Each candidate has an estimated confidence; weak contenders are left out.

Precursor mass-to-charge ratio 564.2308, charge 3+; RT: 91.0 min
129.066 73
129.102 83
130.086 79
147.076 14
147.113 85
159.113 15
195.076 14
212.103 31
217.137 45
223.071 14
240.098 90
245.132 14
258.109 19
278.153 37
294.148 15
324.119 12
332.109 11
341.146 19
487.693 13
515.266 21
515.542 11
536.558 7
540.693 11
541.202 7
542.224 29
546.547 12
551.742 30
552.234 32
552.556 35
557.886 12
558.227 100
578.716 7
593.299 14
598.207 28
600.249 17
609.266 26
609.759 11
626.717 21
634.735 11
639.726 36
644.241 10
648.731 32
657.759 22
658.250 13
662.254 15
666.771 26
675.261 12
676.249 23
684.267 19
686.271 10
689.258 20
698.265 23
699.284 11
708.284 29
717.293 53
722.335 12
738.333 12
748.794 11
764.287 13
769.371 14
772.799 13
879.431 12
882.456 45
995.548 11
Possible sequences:
1. EQTDDGVSVEDTVMK with a calcium ion in place of two protons (+37.947 Da) (unlocalised)	fairly confident
Precursor neutral mass: 1689.671 Da
Peak annotations:
* 558.227 = parent-H2O 3+
* 240.098 = b2-H2O
* 147.113 = y1
* 129.102 = y1-H2O
* 130.086 = y1-NH3
* 717.293 = y13 2+
* 278.153 = y2
* 708.284 = y13-H2O 2+
* 666.771 = y12 2+
* 657.759 = y12-H2O 2+
* 341.146 = b3-H2O
* 258.109 = b2
* 600.249 = y11-H2O 2+
* 593.299 = y5
* 658.250 = y12-NH3 2+
* 722.335 = y6

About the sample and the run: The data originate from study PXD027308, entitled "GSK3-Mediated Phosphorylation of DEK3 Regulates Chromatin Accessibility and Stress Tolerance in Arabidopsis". The analysed material came from Arabidopsis thaliana. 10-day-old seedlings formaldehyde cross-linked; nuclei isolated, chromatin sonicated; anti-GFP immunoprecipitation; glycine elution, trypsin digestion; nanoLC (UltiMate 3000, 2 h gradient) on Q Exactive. Enzyme: trypsin. Instrument: Q Exactive (fragmentation by HCD).